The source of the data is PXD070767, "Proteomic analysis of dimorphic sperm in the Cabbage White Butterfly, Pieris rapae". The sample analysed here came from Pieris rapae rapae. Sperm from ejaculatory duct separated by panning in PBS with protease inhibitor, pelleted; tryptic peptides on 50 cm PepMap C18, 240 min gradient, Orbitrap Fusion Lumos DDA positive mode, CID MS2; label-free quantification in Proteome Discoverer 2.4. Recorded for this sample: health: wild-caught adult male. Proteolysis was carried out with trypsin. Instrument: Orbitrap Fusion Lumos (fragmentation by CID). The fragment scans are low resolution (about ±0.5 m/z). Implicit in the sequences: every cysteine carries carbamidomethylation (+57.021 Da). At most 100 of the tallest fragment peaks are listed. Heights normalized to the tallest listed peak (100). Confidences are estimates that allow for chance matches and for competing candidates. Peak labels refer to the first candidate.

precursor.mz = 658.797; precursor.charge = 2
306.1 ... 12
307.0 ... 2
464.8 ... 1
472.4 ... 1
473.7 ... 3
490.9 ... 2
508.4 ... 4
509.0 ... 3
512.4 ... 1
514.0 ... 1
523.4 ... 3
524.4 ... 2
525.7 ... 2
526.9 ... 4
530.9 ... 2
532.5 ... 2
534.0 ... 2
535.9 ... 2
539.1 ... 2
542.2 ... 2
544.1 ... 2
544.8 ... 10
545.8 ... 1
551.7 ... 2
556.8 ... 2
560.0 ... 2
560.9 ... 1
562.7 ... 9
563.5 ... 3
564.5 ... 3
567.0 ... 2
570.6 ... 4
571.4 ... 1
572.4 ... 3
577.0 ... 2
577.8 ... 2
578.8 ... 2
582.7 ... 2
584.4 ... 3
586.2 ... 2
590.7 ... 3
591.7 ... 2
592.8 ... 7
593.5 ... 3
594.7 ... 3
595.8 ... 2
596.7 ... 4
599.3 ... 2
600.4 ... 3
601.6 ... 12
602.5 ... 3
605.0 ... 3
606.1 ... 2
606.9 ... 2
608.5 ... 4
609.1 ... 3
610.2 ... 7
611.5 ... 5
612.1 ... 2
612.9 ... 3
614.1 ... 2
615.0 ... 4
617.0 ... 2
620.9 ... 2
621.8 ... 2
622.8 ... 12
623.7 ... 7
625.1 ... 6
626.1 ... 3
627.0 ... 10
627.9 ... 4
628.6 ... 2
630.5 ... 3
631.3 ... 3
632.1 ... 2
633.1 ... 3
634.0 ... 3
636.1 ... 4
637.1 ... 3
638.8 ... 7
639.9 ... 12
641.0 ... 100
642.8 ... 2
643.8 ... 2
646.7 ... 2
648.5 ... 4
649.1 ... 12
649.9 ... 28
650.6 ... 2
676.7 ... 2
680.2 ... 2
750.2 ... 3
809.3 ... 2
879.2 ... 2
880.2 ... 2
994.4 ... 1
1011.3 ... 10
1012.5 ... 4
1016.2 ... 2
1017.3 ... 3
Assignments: 306.1 y2; 809.3 b7; 1011.3 b9; 649.9 prec-H2O++; 1012.5 b9 13C
Call: ATQHELESDMR
Assignment confidence: 99%
Modifications: none
Calculated mass: 1315.5827 Da
Intensity explained: 12%
Backbone bonds with an ion: 2 of 10
Order not fixed by the main ion series: A1-E7, S8-D9, M10-R11